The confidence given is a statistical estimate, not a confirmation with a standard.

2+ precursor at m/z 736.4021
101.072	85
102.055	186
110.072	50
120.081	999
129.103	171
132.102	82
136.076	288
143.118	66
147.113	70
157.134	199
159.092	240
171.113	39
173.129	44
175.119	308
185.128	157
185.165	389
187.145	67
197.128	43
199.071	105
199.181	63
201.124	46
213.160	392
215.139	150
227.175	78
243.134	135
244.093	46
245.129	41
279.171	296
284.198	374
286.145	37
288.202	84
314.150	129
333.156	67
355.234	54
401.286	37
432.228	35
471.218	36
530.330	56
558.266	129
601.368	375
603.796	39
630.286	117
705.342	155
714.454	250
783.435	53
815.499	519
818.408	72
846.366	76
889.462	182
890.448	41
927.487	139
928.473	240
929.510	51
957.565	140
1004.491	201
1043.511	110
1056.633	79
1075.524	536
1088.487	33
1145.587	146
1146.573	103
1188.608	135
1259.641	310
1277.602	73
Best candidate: LVAIADALFGYYR - 99%
PTMs: none
Theoretical neutral mass: 1470.7871 Da
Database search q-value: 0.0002
Protein: Eukaryotic translation initiation factor 3 subunit 8, putative (Tb10.6k15.2220, Q38AD5)
Organism: Trypanosoma brucei
Ions assigned: {"immonium F": 120.081, "immonium Y": 136.076, "internal VA-CO": 143.118, "internal AI-CO": 157.134, "internal VA": 171.113, "y1": 175.119, "internal AI": 185.128, "a2": 185.165, "b2": 213.160, "b3": 284.198, "internal VAIA": 355.234, "y4": 558.266, "y5": 705.342, "y6": 818.408, "y7": 889.462, "y8": 1004.491, "y9": 1075.524, "y10": 1188.608, "y11": 1259.641}

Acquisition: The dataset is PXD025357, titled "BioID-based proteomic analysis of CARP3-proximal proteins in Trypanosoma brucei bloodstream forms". Material from Trypanosoma brucei was analysed. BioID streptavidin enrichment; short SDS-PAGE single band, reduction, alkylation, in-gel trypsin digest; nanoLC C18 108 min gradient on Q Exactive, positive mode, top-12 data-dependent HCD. The peptides come from proteins digested with trypsin. The instrument used was Q Exactive. The software merged each recognised isotope cluster into one peak at charge 1.